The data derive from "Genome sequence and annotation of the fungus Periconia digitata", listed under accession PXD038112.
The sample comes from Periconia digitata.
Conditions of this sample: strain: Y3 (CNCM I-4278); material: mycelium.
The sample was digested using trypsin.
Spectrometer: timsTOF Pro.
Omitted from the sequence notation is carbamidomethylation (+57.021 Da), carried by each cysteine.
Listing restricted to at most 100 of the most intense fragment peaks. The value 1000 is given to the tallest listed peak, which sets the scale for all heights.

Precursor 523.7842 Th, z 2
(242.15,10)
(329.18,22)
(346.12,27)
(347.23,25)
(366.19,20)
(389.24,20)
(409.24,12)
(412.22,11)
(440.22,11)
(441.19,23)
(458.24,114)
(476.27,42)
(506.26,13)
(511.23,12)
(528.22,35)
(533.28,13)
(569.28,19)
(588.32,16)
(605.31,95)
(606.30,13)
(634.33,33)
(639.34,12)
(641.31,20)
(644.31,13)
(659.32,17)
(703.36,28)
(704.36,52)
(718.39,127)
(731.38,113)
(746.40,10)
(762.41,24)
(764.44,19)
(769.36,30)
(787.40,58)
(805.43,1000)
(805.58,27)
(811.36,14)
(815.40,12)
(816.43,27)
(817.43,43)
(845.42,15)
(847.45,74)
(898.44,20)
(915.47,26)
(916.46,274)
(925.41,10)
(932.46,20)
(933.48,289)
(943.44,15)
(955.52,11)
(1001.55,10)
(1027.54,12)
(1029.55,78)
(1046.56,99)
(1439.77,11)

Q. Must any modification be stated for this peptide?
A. No, none to report.

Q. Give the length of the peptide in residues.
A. 9 amino acid residues.

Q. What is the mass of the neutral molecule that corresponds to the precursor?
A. Take the m/z, subtract 1.00728, multiply what remains by 2, and you get 1045.554 Da.

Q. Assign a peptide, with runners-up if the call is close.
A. IQSLEESIK
Est. probability: 0.99

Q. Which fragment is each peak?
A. 242.15: b2; 329.18: b3; 346.12: int. EES; 347.23: y3; 458.24: y8-H2O^2; 476.27: y4; 605.31: y5; 718.39: y6; 769.36: b7-H2O; 805.43: y7; 915.47: y8-H2O; 916.46: y8-NH3; 933.48: y8; 1046.56: precursor

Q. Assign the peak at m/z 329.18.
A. That's b3 at m/z 329.18, in other words the first 3 residues (IQS), charge 1+.

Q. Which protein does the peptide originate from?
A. Uncharacterized protein (PDIGIT_LOCUS7175, A0A9W4UFV2), residues 978 to 986.